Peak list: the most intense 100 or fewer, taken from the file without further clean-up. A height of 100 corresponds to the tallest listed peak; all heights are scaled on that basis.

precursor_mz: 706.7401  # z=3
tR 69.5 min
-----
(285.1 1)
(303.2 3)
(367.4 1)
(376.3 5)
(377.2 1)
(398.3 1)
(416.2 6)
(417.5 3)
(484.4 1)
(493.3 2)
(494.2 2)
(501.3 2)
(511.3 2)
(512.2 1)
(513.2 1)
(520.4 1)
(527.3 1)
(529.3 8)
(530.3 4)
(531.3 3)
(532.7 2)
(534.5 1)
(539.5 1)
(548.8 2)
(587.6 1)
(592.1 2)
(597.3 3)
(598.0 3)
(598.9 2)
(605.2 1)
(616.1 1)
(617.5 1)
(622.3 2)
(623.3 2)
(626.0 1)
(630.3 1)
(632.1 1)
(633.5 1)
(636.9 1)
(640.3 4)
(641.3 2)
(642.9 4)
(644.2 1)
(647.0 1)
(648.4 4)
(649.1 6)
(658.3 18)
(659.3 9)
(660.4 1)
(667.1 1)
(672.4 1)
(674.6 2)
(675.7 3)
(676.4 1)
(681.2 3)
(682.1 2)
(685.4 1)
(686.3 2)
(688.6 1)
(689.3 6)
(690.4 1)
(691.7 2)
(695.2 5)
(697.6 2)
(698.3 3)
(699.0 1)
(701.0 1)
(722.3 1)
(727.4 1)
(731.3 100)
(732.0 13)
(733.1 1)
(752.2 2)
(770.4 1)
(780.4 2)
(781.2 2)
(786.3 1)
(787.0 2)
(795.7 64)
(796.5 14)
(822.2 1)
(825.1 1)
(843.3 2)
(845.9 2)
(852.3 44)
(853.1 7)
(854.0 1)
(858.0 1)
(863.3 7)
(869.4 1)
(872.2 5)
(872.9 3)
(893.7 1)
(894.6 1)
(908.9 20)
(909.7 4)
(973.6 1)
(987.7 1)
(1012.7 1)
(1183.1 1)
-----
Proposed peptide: SSQLLEPAVEETTK(+229.16)K(+229.16) (firm, 99%)
PTMs: a TMT 6/10/11-plex tag on K14 and a TMT 6/10/11-plex tag on K15
Chemical formula: C87[13C]8H162N20[15N]2O31
Theoretical neutral mass: 2117.1985 Da
Explained intensity: 61%
Backbone bonds with an ion: 5 of 14
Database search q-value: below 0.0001
Protein: Protein ELYS (AHCTF1, Q8WYP5)
Organism: Homo sapiens
Order not shown by the fragments: S1-Q3, P7-K14
Peaks accounted for: b3+ (303.2); y1+ (376.3); y1+ isotope (377.2); b4+ (416.2); b5+ (529.3); b6-H2O+ (640.3); b6+ (658.3); b6+ isotope (659.3); y9++ (731.3); y10++ (795.7); y11++ (852.3); b14++ (872.2); y12++ (908.9)

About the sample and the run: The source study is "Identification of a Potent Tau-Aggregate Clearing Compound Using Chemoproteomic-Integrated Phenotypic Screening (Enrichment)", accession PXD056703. Species sampled: Homo sapiens. Chemoproteomic target identification for a tau-aggregate clearing compound: SH-SY5Y cells were treated with photoaffinity/alkyne probe compounds with or without excess competitor compound, and probe-labelled proteins were enriched and quantified by TMT multiplexing. The study aims to find the protein targets (e.g. ER thioredoxin-domain proteins) that mediate tau aggregate clearance. Experimental condition: strain: SH-SY5Y; material: cell lysate; extract: streptavidin enrichment of probe-labelled proteins. Protein digestion was performed with trypsin. Peptides were fragmented with CID and the spectra were recorded on Orbitrap Fusion Lumos. Expect fragment mass errors of up to 0.5 m/z.